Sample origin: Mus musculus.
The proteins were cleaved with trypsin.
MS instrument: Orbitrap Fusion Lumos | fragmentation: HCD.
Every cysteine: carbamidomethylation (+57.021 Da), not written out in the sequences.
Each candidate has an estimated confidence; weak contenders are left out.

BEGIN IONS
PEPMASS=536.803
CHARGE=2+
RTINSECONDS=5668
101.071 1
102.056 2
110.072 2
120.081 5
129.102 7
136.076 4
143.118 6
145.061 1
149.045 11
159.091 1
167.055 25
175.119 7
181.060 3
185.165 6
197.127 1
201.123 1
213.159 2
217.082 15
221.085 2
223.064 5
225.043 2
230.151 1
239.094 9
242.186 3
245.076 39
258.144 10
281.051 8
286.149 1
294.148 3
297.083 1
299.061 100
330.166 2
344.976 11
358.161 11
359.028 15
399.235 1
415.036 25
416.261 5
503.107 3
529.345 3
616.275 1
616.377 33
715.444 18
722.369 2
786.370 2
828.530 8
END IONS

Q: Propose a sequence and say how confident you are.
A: DELVSILQR
Match confidence: 0.99

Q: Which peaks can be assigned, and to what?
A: immonium Q at 101.071 | immonium E at 102.056 | y1 at 175.119 | a2 at 217.082 | b2 at 245.076 | y2-NH3 at 286.149 | a3 at 330.166 | b3 at 358.161 | y3-NH3 at 399.235 | y3 at 416.261 | y4 at 529.345 | y5 at 616.377 | y6 at 715.444 | y7 at 828.530